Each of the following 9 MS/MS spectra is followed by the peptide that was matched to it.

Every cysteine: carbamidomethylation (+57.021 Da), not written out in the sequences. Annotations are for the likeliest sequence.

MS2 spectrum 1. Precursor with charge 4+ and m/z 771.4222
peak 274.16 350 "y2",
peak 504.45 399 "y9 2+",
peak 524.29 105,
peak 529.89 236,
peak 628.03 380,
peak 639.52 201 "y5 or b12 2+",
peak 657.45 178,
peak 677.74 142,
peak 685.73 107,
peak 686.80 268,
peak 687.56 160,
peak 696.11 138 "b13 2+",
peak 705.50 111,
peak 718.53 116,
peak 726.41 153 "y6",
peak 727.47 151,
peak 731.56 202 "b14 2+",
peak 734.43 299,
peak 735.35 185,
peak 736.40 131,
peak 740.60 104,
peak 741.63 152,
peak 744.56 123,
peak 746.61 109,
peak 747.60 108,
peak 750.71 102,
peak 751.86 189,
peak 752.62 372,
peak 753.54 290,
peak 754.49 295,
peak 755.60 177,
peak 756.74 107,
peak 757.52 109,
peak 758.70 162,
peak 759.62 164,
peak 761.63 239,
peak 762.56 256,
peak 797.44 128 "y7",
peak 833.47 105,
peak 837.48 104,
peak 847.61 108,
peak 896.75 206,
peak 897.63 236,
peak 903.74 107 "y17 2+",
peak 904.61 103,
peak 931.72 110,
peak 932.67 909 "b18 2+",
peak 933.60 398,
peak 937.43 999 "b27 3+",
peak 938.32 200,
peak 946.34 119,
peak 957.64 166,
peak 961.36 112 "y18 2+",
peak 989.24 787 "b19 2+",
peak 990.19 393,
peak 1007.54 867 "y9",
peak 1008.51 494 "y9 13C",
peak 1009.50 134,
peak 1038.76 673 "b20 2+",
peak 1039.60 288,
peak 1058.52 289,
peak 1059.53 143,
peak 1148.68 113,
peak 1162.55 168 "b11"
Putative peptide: VLALAALHHHVDLASEDALVPLASHLDVR
Confidence: high, 99%
Error: -4.1 ppm
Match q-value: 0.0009

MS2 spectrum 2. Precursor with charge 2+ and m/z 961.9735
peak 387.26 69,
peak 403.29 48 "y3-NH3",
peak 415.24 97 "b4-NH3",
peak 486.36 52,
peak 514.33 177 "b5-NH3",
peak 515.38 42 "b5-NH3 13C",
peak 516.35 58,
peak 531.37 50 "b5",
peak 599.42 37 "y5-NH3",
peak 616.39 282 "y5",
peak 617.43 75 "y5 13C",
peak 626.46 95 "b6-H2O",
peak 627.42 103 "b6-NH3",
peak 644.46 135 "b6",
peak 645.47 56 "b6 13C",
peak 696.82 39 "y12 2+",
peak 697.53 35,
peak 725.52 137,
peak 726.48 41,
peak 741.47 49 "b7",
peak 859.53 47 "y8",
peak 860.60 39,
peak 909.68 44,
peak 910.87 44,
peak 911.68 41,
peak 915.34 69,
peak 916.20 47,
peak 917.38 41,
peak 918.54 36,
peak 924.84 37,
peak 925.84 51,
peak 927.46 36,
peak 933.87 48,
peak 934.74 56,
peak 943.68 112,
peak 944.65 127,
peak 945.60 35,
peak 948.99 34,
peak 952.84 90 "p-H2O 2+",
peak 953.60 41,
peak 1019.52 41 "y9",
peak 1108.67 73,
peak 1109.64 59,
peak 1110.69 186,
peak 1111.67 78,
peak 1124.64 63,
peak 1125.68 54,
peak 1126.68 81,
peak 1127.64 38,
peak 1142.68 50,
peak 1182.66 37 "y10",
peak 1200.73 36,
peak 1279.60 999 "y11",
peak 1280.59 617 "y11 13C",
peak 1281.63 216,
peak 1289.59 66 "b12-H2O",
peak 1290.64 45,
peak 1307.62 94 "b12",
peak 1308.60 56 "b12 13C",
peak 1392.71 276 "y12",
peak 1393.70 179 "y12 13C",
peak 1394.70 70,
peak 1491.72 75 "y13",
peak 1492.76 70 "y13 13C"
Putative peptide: QGFVVLPYCGADPVLCK
Confidence: fairly high, 90%
Error: -5.5 ppm
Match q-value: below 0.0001

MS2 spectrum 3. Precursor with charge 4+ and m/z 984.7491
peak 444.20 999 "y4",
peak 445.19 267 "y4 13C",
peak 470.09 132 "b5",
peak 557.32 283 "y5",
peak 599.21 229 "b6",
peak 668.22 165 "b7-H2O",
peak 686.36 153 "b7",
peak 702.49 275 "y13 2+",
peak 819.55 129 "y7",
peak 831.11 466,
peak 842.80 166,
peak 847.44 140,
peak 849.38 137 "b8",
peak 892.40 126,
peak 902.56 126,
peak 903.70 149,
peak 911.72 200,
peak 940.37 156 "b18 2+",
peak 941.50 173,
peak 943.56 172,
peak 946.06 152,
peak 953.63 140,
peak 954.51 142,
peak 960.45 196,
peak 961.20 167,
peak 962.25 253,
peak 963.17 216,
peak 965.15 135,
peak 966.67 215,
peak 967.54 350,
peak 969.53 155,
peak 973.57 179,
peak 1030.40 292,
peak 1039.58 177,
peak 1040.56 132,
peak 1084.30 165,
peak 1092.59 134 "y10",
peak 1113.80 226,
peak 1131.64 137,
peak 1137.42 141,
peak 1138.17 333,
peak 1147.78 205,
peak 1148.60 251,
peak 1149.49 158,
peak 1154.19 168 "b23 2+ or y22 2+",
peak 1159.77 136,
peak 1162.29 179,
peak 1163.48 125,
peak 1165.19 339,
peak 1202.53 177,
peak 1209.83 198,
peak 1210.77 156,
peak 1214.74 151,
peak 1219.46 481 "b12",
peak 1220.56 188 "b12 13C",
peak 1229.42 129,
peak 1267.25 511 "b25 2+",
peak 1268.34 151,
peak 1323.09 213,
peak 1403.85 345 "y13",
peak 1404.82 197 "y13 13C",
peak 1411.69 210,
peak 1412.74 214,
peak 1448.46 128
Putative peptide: [-17.0265]-QVSGDESYLDAAPLAELHAPAGMILPITTGDYVIPVTK
Confidence: fairly high, 90%
Error: -6.1 ppm
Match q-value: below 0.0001

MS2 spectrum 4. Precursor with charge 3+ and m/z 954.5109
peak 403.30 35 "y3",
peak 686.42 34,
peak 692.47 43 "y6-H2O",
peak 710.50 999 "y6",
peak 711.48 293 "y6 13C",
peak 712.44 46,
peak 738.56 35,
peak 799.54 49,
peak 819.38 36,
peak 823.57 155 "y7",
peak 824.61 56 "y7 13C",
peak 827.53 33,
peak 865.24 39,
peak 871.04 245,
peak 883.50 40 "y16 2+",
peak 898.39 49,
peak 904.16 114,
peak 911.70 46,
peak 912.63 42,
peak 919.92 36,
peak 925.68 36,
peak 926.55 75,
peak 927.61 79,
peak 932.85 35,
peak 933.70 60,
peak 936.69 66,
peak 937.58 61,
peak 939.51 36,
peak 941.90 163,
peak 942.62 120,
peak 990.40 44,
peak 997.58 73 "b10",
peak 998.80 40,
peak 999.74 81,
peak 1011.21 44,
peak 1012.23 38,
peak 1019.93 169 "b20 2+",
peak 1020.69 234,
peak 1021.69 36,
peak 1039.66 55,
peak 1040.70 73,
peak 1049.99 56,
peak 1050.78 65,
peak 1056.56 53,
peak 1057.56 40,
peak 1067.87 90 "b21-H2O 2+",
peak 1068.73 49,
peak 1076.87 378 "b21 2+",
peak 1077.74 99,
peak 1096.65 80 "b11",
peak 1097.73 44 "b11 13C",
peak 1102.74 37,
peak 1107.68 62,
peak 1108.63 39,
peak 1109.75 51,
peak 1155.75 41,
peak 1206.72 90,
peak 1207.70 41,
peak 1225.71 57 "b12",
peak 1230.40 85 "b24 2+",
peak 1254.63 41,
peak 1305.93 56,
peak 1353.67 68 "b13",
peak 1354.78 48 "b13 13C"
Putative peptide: SLAAQAVEQVVEQGQSLSNVLPPLQQK
Confidence: fairly high, 90%
Error: -6.5 ppm
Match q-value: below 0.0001

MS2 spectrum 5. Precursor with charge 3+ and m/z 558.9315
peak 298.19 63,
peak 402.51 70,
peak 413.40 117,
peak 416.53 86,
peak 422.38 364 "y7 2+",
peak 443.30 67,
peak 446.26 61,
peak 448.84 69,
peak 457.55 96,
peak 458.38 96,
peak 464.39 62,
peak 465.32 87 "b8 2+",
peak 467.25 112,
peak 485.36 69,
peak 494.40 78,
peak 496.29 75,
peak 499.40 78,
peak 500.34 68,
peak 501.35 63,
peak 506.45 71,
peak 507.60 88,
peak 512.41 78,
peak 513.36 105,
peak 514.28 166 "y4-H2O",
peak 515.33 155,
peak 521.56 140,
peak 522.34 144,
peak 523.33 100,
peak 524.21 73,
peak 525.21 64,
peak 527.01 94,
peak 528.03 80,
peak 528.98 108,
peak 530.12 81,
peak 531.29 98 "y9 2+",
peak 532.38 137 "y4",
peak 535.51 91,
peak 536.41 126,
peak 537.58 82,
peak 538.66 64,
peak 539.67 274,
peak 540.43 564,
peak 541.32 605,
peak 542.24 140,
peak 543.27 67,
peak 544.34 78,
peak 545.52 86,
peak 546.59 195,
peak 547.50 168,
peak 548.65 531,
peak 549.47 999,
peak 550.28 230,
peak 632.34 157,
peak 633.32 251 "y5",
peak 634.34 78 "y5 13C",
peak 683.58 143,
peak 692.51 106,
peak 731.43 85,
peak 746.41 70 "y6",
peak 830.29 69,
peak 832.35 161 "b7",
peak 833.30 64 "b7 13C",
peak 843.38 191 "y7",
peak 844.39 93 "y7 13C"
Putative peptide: YQQHGM[+15.9949]APLTQEQK
Confidence: high, 99%
Error: -6.3 ppm
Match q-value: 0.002

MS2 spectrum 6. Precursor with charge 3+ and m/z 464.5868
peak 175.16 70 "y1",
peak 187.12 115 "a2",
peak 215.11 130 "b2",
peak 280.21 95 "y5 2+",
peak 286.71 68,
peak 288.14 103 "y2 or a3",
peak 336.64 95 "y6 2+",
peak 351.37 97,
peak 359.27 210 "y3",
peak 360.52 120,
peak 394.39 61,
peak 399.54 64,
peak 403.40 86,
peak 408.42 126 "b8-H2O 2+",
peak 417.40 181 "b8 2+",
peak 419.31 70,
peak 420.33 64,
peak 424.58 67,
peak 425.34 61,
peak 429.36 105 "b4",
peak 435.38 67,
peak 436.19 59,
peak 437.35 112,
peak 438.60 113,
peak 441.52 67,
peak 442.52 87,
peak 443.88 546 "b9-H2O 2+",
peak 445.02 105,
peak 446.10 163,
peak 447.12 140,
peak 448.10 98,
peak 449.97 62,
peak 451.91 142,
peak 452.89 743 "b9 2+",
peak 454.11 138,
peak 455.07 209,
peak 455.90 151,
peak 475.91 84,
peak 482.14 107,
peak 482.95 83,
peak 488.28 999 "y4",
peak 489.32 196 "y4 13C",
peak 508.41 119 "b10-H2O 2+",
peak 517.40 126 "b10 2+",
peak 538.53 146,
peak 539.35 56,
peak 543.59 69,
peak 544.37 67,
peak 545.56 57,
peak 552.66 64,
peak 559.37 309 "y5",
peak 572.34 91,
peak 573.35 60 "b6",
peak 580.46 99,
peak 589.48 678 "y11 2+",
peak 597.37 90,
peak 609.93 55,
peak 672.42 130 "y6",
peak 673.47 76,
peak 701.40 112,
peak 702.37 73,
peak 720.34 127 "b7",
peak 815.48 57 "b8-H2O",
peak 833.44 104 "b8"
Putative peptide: TLTLSGM[+15.9949]LAEAIR
Confidence: high, 99%
Error: -7.5 ppm
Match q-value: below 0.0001

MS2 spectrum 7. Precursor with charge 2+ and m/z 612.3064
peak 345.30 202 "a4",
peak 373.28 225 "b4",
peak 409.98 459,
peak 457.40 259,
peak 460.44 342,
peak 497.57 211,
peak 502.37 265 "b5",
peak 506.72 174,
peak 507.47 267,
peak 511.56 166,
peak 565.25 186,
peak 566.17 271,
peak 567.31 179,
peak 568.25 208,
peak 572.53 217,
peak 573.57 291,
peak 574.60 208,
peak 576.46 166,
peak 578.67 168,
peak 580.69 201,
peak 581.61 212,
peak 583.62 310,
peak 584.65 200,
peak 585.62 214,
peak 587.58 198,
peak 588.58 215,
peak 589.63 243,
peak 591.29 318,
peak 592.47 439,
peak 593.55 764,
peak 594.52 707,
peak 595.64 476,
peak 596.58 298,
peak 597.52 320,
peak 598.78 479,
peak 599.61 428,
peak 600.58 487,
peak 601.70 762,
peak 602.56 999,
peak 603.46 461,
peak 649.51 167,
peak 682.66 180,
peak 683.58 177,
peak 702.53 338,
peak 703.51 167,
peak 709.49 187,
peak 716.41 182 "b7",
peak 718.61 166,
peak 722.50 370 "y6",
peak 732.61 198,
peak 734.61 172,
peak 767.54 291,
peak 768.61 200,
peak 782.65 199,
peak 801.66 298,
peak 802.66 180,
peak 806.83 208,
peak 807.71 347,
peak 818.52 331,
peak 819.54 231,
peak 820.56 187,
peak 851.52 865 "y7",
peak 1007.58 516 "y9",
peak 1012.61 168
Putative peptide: SEGVEITFDVK
Confidence: fairly high, 90%
Error: -8.1 ppm
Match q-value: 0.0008

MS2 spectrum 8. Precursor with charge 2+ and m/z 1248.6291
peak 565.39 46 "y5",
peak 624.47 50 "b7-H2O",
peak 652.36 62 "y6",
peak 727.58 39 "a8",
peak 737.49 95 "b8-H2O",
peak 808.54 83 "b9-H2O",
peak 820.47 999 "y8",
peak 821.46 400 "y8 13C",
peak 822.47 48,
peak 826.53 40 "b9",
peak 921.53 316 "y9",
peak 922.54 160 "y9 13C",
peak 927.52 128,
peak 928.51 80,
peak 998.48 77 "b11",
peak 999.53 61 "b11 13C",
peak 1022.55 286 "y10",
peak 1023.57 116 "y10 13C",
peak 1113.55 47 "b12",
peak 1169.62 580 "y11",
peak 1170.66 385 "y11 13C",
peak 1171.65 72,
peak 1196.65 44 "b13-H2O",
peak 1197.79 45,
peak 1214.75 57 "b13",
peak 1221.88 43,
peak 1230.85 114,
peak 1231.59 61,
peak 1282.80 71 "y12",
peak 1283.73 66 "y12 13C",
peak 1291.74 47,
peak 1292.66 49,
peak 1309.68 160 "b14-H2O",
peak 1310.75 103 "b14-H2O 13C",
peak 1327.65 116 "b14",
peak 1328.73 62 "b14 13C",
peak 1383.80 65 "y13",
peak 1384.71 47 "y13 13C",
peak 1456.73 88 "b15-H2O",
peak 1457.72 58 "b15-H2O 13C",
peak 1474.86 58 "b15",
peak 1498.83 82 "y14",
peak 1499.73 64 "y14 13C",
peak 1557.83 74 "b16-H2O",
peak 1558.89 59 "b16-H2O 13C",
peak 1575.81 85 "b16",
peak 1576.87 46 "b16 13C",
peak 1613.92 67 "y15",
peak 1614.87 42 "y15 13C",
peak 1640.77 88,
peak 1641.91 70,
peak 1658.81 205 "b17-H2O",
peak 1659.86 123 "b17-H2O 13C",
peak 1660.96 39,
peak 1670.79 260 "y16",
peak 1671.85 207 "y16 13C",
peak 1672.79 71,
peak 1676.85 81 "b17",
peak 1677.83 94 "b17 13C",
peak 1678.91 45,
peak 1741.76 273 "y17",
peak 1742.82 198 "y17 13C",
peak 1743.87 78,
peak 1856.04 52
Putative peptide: AEGILGTIAGDDTIFTTPASGFSVR
Confidence: high, 99%
Error: -4.3 ppm
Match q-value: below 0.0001

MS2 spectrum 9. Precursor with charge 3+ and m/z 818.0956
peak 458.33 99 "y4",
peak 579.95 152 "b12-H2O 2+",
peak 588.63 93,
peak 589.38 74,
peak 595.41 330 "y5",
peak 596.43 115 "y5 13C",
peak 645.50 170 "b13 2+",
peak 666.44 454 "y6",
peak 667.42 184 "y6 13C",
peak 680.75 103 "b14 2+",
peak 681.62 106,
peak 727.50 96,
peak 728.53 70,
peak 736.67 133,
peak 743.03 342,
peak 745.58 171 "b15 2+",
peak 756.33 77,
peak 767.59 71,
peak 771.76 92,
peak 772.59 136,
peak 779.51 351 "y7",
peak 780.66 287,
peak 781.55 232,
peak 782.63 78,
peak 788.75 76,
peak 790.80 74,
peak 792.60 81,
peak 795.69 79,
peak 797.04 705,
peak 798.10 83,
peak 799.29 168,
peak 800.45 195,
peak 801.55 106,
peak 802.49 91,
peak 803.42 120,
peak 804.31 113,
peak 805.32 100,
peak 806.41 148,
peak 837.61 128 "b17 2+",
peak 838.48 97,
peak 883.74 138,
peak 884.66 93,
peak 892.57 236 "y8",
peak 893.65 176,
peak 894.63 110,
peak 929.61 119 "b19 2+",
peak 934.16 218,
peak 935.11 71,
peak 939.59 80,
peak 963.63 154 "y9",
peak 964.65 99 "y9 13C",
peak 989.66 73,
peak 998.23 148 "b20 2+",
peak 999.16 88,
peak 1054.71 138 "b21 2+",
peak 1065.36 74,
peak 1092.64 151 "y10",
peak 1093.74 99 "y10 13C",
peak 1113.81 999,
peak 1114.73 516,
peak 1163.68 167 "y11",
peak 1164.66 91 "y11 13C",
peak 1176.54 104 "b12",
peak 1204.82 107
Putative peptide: RPM[+15.9949]SVGTGSESAIAEALLAHLGLR
Confidence: high, 99%
Error: -10.4 ppm
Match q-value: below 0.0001

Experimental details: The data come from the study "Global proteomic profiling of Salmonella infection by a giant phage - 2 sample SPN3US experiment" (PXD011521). Protease: trypsin. Recorded on LTQ Orbitrap Velos. Fragment m/z values are accurate only to about 0.5.